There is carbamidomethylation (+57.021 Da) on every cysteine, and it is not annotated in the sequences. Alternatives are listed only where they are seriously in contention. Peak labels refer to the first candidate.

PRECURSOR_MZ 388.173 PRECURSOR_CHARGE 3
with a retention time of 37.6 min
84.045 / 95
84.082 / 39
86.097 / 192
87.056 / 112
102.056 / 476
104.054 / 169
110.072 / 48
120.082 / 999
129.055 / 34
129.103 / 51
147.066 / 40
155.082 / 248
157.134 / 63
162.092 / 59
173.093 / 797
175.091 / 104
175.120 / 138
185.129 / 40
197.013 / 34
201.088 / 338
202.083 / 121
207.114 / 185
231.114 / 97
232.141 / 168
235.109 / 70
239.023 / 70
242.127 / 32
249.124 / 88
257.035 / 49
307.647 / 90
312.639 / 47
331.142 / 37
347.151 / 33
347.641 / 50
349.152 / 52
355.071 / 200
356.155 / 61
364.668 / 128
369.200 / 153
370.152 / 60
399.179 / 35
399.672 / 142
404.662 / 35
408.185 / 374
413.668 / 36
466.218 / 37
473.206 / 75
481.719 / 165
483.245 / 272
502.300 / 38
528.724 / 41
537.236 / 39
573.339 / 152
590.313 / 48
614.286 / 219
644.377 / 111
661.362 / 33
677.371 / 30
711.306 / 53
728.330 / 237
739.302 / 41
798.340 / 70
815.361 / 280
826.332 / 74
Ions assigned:
84.05,imm E-H2O
87.06,imm N
102.06,imm E
104.05,imm M
110.07,imm H
120.08,imm F
173.09,a2+
175.12,y1+
201.09,b2+
202.08,int SN
207.11,int FS-CO
232.14,y2+
235.11,int FS
242.13,y4++
307.65,y5++
331.14,int FSN-H2O
349.15,int FSN
356.16,y6-NH3++
364.67,y6++
369.20,y3+
399.18,y7-H2O++
399.67,y7-NH3++
408.19,y7++
466.22,y4-NH3+
473.21,y8-NH3++
481.72,y8++
483.25,y4+
537.24,y9-H2O++
614.29,y5+
711.31,y6-NH3+
728.33,y6+
798.34,y7-NH3+
815.36,y7+
Leading candidate: AEFSNMNHGR, 0.99
Mods: none | Calculated monoisotopic mass: 1161.4985 Da | Share of listed intensity explained: 74% | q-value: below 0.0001 | Neutral mass: 1161.497 Da

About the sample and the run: Peptides were generated by digestion with trypsin. The mass spectrometer was Q Exactive.